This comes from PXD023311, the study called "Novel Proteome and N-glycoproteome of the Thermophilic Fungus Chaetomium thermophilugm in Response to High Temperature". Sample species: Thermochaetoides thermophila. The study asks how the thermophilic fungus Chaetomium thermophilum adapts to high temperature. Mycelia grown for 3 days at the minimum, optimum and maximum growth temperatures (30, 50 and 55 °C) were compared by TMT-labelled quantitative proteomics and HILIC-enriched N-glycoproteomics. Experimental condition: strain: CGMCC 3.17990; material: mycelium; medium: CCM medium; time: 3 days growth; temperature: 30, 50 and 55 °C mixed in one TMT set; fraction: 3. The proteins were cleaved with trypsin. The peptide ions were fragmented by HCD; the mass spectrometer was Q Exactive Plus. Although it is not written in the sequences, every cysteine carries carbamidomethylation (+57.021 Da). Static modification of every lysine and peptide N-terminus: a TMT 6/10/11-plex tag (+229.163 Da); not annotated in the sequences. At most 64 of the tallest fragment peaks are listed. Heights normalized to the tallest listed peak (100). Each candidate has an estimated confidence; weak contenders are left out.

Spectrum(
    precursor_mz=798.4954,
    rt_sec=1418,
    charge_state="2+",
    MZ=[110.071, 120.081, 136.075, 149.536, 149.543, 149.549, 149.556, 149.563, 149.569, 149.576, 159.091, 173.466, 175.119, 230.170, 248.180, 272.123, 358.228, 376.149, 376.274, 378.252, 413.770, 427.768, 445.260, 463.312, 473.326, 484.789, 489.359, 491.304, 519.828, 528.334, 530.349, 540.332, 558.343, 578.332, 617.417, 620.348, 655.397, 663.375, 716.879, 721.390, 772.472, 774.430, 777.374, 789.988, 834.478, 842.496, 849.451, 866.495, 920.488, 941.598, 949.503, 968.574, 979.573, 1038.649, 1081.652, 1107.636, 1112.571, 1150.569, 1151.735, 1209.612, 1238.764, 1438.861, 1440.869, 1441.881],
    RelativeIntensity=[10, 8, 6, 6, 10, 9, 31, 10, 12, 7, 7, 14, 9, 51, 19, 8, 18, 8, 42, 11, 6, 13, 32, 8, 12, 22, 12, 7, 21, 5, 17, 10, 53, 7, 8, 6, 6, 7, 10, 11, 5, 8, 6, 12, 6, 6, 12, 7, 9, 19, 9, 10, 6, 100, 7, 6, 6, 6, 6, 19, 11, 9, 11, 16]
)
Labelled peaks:
ion	m/z
y1	376.274
y2	489.359
y3	617.417
y6	941.598
y7	1038.649
y7^2+	519.828
y8	1151.735
y9	1238.764
b1	358.228
b2	445.260
b3	558.343
b4	655.397
b6	866.495
b7	979.573
b8	1107.636
b3-H2O	540.332
a3	530.349
prec-NH3^2+	789.988
intact tag	230.170
Best hit: QSLPPNLQIK (near certain, 99%)
Modified residues: only the fixed ones
Chemical formula: C67[13C]8H128N16[15N]2O19
Share of listed intensity explained: 49%
Bond coverage: 8 of 9
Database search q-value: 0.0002
Protein: 60S ribosomal protein L38-like protein (CTHT_0065470, G0SG89)
Protein positions: 73-82
Observed mass: 1594.976 Da